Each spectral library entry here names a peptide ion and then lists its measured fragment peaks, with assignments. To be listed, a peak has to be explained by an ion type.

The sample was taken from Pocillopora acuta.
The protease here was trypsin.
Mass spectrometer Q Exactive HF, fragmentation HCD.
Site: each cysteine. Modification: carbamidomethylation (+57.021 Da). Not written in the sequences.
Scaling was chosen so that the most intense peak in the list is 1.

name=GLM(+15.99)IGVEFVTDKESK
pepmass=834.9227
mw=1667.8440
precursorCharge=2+
m/z 120.081, intensità 0.83 <imm(F)>
m/z 129.102, intensità 1.00 <y1-H2O>
m/z 130.087, intensità 0.21 <y1-NH3>
m/z 143.118, intensità 0.14 <a2>
m/z 147.113, intensità 0.35 <y1>
m/z 171.113, intensità 0.15 <b2>
m/z 318.148, intensità 0.34 <b3>
m/z 707.360, intensità 0.15 <y6>
m/z 953.494, intensità 0.13 <y8>
m/z 1065.524, intensità 0.14 <y9-NH3>
m/z 1082.541, intensità 0.16 <y9>
m/z 1178.587, intensità 0.15 <b11>
m/z 1238.630, intensità 0.26 <y11>
Est. probability: 0.90

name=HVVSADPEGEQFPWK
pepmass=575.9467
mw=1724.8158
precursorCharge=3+
m/z 120.081, intensità 0.47 <imm(F)>
m/z 129.102, intensità 1.00 <y1-H2O>
m/z 130.087, intensità 0.19 <y1-NH3>
m/z 147.113, intensità 0.34 <y1>
m/z 209.140, intensità 0.22 <a2>
m/z 237.135, intensità 0.37 <b2>
m/z 318.192, intensità 0.10 <b3-H2O>
m/z 333.193, intensità 0.09 <y2>
m/z 336.203, intensità 0.13 <b3>
m/z 430.245, intensità 0.41 <y3>
m/z 559.265, intensità 0.12 <y9++>
m/z 560.281, intensità 0.09 <y4-NH3>
m/z 591.292, intensità 0.08 <b6-H2O>
m/z 609.299, intensità 0.76 <b6>
m/z 891.435, intensità 0.37 <y7>
m/z 1020.474, intensità 0.10 <y8>
Est. probability: 0.99

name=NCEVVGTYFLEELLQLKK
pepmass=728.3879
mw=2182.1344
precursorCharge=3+
m/z 275.080, intensità 0.92 <b2>
m/z 275.207, intensità 0.27 <y2>
m/z 388.293, intensità 0.23 <y3>
m/z 404.124, intensità 0.75 <b3>
m/z 503.190, intensità 0.29 <b4>
m/z 516.353, intensità 0.28 <y4>
m/z 557.348, intensità 0.36 <y9++>
m/z 629.437, intensità 0.36 <y5>
m/z 791.452, intensità 0.66 <y13++>
m/z 840.979, intensità 0.57 <y14++>
m/z 871.568, intensità 0.46 <y7>
m/z 890.519, intensità 0.31 <y15++>
m/z 1000.607, intensità 1.00 <y8>
m/z 1113.690, intensità 0.90 <y9>
m/z 1260.757, intensità 0.73 <y10>
m/z 1423.822, intensità 0.28 <y11>
m/z 1581.885, intensità 0.36 <y13>
Est. probability: 0.99